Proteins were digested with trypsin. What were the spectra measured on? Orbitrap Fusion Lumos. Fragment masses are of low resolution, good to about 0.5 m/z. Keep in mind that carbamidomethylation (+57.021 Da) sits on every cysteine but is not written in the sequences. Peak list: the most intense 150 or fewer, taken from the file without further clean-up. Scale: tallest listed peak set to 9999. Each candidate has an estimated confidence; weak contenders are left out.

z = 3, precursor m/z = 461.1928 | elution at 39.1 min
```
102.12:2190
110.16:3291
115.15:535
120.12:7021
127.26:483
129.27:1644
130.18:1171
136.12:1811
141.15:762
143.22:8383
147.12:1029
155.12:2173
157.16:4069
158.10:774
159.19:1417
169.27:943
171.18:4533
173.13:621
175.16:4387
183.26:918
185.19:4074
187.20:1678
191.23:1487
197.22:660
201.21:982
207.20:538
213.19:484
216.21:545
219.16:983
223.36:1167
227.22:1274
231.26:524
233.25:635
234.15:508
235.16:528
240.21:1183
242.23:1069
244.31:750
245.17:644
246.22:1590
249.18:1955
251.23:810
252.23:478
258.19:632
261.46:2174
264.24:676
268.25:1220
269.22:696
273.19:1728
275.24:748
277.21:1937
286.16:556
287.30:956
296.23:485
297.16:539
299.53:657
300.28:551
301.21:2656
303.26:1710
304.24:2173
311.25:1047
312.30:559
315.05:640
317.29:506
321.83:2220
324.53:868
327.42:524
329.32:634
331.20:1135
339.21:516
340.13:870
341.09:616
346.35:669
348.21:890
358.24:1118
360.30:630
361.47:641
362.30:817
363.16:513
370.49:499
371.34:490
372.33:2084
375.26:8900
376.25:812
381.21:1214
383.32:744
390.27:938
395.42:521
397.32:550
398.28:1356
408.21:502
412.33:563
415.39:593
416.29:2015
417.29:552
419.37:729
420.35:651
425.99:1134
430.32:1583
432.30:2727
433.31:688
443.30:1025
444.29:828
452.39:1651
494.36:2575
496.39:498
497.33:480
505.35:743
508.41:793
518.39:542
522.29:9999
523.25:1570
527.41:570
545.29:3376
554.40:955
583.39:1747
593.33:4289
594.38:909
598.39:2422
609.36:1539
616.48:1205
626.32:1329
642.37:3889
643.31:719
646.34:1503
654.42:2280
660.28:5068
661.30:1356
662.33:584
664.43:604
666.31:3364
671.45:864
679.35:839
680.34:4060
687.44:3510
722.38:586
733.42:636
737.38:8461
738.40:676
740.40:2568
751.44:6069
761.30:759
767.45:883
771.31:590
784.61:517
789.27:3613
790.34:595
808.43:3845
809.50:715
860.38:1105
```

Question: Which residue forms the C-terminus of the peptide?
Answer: Arginine, symbol R.

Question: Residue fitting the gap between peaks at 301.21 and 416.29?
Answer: The peaks are 115.08 apart, matching aspartate (D) with residue mass 115.03.

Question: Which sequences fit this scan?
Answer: HYDEDEAFAER (prob. 0.99)

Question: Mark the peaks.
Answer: 175.16 = y1 | 304.24 = y2 | 375.26 = y3 | 522.29 = y4 | 593.33 = y5 | 297.16 = y5²⁺ | 722.38 = y6 | 301.21 = b2 | 416.29 = b3 | 545.29 = b4 | 660.28 = b5 | 789.27 = b6 | 860.38 = b7 | 157.16 = y1-H2O | 286.16 = y2-H2O | 358.24 = y3-NH3 | 273.19 = a2 or b4²⁺ | 110.16 = H immonium | 120.12 = F immonium | 136.12 = Y immonium | 376.25 = y3 iso1 | 417.29 = b3 iso1 | 523.25 = y4 iso1 | 594.38 = y5 iso1 | 661.30 = b5 iso1 | 790.34 = b6 iso1

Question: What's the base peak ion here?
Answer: The peak at m/z 522.29 belongs to y4, i.e. the last 4 residues (FAER), charge 1+.